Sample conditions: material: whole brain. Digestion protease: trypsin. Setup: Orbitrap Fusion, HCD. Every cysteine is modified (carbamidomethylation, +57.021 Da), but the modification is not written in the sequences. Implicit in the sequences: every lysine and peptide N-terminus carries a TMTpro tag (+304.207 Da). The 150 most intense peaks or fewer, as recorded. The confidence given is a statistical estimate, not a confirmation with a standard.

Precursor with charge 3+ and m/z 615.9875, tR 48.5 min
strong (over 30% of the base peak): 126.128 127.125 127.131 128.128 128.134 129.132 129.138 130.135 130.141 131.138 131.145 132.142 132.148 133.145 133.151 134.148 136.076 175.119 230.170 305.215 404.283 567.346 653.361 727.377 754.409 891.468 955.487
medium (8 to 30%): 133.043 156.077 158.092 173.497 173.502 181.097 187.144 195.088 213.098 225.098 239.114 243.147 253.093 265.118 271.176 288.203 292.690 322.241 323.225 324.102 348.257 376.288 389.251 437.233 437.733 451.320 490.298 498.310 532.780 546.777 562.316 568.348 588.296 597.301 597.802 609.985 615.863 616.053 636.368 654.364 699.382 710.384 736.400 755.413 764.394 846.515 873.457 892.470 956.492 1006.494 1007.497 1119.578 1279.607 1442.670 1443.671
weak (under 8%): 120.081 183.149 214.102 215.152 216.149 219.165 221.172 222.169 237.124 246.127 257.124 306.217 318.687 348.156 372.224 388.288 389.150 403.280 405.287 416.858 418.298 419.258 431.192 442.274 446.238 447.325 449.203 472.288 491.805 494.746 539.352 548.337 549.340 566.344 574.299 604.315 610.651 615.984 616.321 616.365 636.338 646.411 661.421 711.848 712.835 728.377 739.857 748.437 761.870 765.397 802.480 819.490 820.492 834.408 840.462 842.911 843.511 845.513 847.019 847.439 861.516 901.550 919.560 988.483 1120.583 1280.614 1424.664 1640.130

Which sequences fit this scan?
- VYCIDHTYTTIR, firm, 99%

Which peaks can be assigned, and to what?
130.135  reporter
133.145  reporter
128.128  reporter
133.151  reporter
134.148  reporter
754.409  y6
128.134  reporter
130.141  reporter
404.283  b1
127.131  reporter
126.128  reporter
129.132  reporter
132.148  reporter
131.145  reporter
131.138  reporter
567.346  b2
175.119  y1
127.125  reporter
129.138  reporter
653.361  y5
132.142  reporter
891.468  y7
727.377  b3
955.487  b5
136.076  Imm-Y
305.215  cleaved tag
1006.494  y8
376.288  a1
133.043  Imm-C(cam)
892.470  y7 isotope
437.233  y7-H2O^2
755.413  y6 isotope
546.777  b6^2
490.298  y4
956.492  b5 isotope
699.382  a3
253.093  internal DH
873.457  y7-H2O
1279.607  y10
271.176  y2-NH3
239.114  internal HT
1442.670  y11
654.364  y5 isotope
588.296  b7-H2O^2
1007.497  y8 isotope
609.985  precursor-H2O^3
158.092  y1-NH3
324.102  internal YC
597.301  b7^2
225.098  internal DH-CO
437.733  y7-H2O^2 isotope
1119.578  y9
389.251  y3
288.203  y2
1443.671  y11 isotope
265.118  internal TY
568.348  b2 isotope
597.802  b7^2 isotope
736.400  y6-H2O
1280.614  y10 isotope
840.462  b4
712.835  y11-H2O^2
446.238  y7^2
988.483  y8-H2O
616.321  precursor^3 isotope
1120.583  y9 isotope
539.352  a2
405.287  b1 isotope
728.377  b3 isotope
636.338  y5-NH3
389.150  internal CID
372.224  y3-NH3
1424.664  y11-H2O
615.984  precursor^3
472.288  y4-H2O
237.124  internal TY-CO
306.217  cleaved tag isotope
494.746  y8-H2O^2

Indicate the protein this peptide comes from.
Rap guanine nucleotide exchange factor 4 (Rapgef4, D3KR63), residues 674 to 685.

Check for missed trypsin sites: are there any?
No site was missed.

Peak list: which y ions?
y1, y2, y3, y4, y5, y6, y7, y8, y9, y10 and y11.